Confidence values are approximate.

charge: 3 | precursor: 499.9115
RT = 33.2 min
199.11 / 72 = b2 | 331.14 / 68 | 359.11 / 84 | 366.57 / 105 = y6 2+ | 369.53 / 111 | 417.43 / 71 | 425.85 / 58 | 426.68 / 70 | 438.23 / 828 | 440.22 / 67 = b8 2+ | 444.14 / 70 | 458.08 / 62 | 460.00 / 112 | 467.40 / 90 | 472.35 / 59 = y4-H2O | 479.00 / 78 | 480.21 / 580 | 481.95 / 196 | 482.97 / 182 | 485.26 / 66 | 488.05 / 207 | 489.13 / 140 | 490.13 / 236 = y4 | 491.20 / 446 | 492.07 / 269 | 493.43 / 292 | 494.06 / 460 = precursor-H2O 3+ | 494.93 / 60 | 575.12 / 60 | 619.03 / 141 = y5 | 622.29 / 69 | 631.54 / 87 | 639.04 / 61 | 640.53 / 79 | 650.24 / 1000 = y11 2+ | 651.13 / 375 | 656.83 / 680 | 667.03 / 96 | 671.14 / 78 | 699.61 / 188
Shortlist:
1) VVDDHSIIEDEAR: 0.90
Modified residues: none
Molecular formula: C62H100N18O25
Monoisotopic mass: 1496.7107 Da
Cleavages seen: 4 of 12
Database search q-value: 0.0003
Neutral mass: 1496.713 Da

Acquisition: The enzyme used for digestion was trypsin. Acquired with CID fragmentation. Fragment m/z values are accurate only to about 0.5.